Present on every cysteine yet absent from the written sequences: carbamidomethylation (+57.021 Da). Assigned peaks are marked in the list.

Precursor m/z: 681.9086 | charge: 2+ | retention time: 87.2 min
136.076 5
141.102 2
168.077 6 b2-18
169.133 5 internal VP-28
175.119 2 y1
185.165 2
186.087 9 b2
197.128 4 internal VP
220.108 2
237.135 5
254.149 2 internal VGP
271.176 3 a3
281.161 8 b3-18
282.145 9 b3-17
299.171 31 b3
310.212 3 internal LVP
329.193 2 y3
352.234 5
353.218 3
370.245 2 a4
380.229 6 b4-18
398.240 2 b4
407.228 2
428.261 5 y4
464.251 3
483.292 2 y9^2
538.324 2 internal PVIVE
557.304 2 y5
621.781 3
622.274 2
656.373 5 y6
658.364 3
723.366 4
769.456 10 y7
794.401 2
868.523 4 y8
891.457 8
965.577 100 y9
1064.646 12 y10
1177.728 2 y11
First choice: QGLVPVIVEVGPR [near certain]
Modified residues: none
Calculated mass: 1361.8031 Da
Mass error: -0.3 ppm
Intensity explained: 82%
Bonds covered: 10 of 12
Neutral mass: 1361.803 Da
Residues whose order the peaks leave open: Q1-G2, G11-P12
Apparently also in the isolation window: VHWKDDGFQEVLYTIPATGTGPYK [z=4] - b2 237.135, y3 407.228, y4 464.251, y7 723.366, y8 794.401, y9 891.457

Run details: In terms of species, the sample is from Cajanus cajan. The sample was digested using trypsin. For these measurements the instrument was Q Exactive HF.